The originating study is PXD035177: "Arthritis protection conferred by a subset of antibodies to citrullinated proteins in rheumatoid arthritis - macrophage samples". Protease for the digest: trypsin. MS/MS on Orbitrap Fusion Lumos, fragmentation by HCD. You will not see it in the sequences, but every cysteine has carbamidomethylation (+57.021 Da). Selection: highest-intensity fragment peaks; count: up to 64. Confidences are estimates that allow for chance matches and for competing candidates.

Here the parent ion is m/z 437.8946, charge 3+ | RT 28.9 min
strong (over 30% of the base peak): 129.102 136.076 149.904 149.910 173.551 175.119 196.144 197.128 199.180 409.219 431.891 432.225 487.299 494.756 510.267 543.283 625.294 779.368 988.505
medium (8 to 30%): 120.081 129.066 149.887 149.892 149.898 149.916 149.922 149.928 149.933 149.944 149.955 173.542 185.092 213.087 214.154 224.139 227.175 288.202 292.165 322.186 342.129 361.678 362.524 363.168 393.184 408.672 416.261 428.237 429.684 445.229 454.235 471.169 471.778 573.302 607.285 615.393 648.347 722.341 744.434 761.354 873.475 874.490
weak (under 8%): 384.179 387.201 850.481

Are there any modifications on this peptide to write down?
Modifications to report: none.

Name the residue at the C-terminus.
That is arginine (R).

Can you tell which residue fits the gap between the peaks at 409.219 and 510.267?
Gap of 101.048 observed, consistent with residue mass 101.048 for threonine (T).

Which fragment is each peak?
{"y(1)": 175.119, "y(2)": 322.186, "y(3)": 409.219, "y(4)": 510.267, "y(5)": 625.294, "y(6)": 722.341, "y(6)^2+": 361.678, "y(7)": 779.368, "y(8)^2+": 454.235, "y(5)-18": 607.285, "y(7)-18": 761.354, "y(8)-18^2+": 445.229, "b(2)-18": 224.139, "b(3)-18": 387.201, "b(5)-17": 573.302, "a(2)": 214.154, "p-18^3+": 431.891, "imm. F": 120.081, "imm. Y": 136.076, "p-18^3+ isotope": 432.225}

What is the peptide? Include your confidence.
QIYKGPDTSFR (confidence 0.99)